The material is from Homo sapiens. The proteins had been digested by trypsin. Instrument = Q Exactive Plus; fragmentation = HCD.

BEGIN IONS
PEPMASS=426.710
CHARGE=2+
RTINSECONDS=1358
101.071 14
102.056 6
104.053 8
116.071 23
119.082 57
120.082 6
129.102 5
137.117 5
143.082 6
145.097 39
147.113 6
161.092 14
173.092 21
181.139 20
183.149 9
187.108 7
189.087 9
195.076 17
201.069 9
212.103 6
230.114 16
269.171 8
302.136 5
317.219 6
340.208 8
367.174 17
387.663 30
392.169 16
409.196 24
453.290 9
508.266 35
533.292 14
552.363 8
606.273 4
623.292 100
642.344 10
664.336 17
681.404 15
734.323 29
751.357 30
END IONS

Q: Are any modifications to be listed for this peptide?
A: No, there is none to report.

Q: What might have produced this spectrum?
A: TSMSEGIK
Probability correct: 0.98

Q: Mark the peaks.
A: Imm-E 102.056; Imm-M 104.053; y1-18 129.102; y1 147.113; a2 161.092; b2 189.087; y3 317.219; y5 533.292; y6 664.336

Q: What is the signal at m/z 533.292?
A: Identity of m/z 533.292: y5 - the last 5 residues (SEGIK), charge 1+.